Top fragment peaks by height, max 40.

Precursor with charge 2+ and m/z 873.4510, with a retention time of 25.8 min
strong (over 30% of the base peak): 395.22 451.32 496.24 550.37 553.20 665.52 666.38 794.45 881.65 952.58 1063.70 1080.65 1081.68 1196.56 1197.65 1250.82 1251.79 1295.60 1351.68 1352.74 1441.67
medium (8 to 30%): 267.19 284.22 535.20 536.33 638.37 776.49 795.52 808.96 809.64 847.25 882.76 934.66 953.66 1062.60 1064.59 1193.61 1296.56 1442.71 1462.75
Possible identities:
* (+42.01)-SHQTGIQASEDVK(+304.21) (99%)
Elemental formula: C66[13C]7H120N21[15N]O27 | Precursor mass error: -1.4 ppm | Bond coverage: 11 of 12 | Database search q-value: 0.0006 | Measured neutral mass: 1744.887 Da
Peak labels:
mz,ion
267.19,b2
395.22,b3
451.32,y1
496.24,b4
535.20,b5-H2O
550.37,y2
553.20,b5
638.37,a6
665.52,y3
666.38,b6
776.49,b7-H2O or y4-H2O
794.45,y4 or b7
808.96,y12++
881.65,y5
882.76,y5 M+1
934.66,y6-H2O or b9-H2O
952.58,y6
953.66,y6 M+1
1062.60,y7-H2O
1080.65,y7
1081.68,y7 M+1
1193.61,y8
1196.56,b11
1197.65,b11 M+1
1250.82,y9
1251.79,y9 M+1
1295.60,b12
1296.56,b12 M+1
1351.68,y10
1352.74,y10 M+1
1462.75,y11-NH3

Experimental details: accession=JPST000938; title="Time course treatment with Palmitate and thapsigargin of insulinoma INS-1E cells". The sample comes from Rattus rattus. Recorded for this sample: material: INS-1E insulinoma cells; strain: INS-1E. The proteins were cleaved with trypsin. Instrument used: LTQ Orbitrap Velos. Fragmentation used: CID. Fragment m/z values are accurate only to about 0.5.